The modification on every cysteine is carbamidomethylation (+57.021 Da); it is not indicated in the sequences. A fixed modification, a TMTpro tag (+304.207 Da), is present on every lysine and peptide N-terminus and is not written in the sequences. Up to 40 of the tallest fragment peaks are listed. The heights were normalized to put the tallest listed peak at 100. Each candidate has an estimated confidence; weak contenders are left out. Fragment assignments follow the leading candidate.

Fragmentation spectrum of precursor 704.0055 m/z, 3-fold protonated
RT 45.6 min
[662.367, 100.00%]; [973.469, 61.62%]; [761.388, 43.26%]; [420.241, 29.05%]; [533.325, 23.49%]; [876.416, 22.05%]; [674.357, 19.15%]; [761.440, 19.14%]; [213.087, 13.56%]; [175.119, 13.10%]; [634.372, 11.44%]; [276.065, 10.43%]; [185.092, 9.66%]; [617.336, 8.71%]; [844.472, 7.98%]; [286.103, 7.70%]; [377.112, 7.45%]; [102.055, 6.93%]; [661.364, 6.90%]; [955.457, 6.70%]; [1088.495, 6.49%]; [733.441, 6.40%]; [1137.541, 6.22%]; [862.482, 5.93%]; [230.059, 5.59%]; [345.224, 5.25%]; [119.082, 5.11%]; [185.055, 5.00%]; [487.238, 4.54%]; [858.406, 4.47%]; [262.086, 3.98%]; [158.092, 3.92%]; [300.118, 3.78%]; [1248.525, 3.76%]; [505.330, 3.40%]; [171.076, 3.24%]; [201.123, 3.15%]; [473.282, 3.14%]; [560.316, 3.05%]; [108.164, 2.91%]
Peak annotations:
m/z 175.119: y1 +R
m/z 345.224: y3 +GL
m/z 473.282: y4 +Q
m/z 560.316: y5 +S
m/z 617.336: y6 +G
m/z 674.357: y7 +G
m/z 761.388: y8 +S
m/z 876.416: y9 +D
m/z 973.469: y10 +P
m/z 487.238: y10^2
m/z 1088.495: y11 +D
m/z 1248.525: y12 +C
m/z 420.241: b1 +D
m/z 533.325: b2 +L
m/z 662.367: b3 +E
m/z 761.440: b4 +V
m/z 862.482: b5 +T
m/z 1137.541: b7 +CD
m/z 158.092: y1-NH3
m/z 858.406: y9-H2O
m/z 955.457: y10-H2O
m/z 844.472: b5-H2O
m/z 505.330: a2
m/z 634.372: a3
m/z 733.441: a4
m/z 185.092: internal DP-CO
m/z 201.123: internal VT
m/z 213.087: internal DP
m/z 262.086: internal TC
m/z 276.065: internal CD
m/z 300.118: internal PDS
m/z 377.112: internal TCD
m/z 102.055: Imm-E
Proposed peptide: DLEVTCDPDSGGSQGLR
Assignment confidence: 0.99
Close rivals: none
Monoisotopic mass: 2108.9969 Da
Mass error: -1.1 ppm
Backbone bonds with an ion: 15 of 16
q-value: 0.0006
Protein: 182 kDa tankyrase-1-binding protein (TNKS1BP1, Q9C0C2)
Position in protein: 1319-1335
Organism: Homo sapiens
Neutral mass: 2108.995 Da

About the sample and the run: Sample source (organism): Homo sapiens. Sample conditions: strain: PC3; fraction: 18. Peptides were generated by digestion with trypsin. The measurements used Q Exactive as the mass spectrometer and HCD for fragmentation.